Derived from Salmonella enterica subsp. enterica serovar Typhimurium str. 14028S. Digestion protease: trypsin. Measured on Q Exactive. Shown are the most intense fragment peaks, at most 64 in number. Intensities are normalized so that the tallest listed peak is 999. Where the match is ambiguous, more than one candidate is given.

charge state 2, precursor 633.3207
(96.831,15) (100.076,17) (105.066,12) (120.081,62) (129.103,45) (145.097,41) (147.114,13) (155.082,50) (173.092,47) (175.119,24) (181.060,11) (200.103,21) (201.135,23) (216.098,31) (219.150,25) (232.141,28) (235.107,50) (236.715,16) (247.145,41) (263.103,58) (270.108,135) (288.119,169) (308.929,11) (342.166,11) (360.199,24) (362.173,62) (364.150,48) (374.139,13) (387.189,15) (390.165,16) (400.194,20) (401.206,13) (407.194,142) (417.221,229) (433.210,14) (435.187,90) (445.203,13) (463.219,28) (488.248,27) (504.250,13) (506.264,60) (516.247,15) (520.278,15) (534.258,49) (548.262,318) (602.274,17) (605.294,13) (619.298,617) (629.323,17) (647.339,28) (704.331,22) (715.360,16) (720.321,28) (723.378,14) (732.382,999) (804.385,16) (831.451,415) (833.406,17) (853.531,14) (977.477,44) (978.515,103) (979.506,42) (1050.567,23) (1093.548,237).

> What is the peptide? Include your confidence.
ATDFVLAMGQGR (prob. 99%)

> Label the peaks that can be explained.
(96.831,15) [none] (100.076,17) [none] (105.066,12) [none] (120.081,62) [imm(F)] (129.103,45) [none] (145.097,41) [a2] (147.114,13) [none] (155.082,50) [b2-H2O] (173.092,47) [b2] (175.119,24) [y1] (181.060,11) [none] (200.103,21) [none] (201.135,23) [none] (216.098,31) [none] (219.150,25) [int. FV-CO] (232.141,28) [y2] (235.107,50) [int. DF-CO] (236.715,16) [none] (247.145,41) [int. FV] (263.103,58) [int. DF] (270.108,135) [b3-H2O] (288.119,169) [b3] (308.929,11) [none] (342.166,11) [none] (360.199,24) [y3] (362.173,62) [int. DFV] (364.150,48) [int. TDF] (374.139,13) [none] (387.189,15) [none] (390.165,16) [none] (400.194,20) [y4-NH3] (401.206,13) [none] (407.194,142) [a4] (417.221,229) [y4] (433.210,14) [none] (435.187,90) [b4] (445.203,13) [none] (463.219,28) [int. TDFV] (488.248,27) [none] (504.250,13) [none] (506.264,60) [a5] (516.247,15) [b5-H2O] (520.278,15) [none] (534.258,49) [b5] (548.262,318) [y5] (602.274,17) [y6-NH3] (605.294,13) [none] (619.298,617) [y6] (629.323,17) [none] (647.339,28) [b6] (704.331,22) [none] (715.360,16) [y7-NH3] (720.321,28) [none] (723.378,14) [none] (732.382,999) [y7] (804.385,16) [none] (831.451,415) [y8] (833.406,17) [none] (853.531,14) [none] (977.477,44) [none] (978.515,103) [y9] (979.506,42) [none] (1050.567,23) [none] (1093.548,237) [y10].

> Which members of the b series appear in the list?
b2, b3, b4, b5 and b6.

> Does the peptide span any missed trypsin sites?
Count: 0.

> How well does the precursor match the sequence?
Theoretical m/z = 633.3190, thus error = +2.7 ppm.